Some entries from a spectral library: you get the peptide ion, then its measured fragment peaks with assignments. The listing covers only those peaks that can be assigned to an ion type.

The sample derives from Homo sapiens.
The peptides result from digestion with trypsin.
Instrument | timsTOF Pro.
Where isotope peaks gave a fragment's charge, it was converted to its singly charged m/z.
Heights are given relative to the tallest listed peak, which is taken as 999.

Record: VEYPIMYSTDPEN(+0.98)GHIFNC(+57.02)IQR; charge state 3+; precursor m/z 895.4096
<392.180, 77> "b3"
<489.232, 29> "b4"
<505.249, 13> "int YPIM"
<602.316, 61> "b5"
<690.337, 16> "y5"
<733.359, 80> "b6"
<837.402, 33> "y6"
<851.383, 14> "y14++"
<1144.569, 16> "y9"
<1259.591, 54> "y10"
<1485.688, 148> "y12"
<1951.866, 238> "y16"
<2082.899, 227> "y17"
<2195.986, 88> "y18"
<2293.043, 999> "y19"
<2456.104, 532> "y20"
<2684.211, 415> "precursor"
P(correct): 98%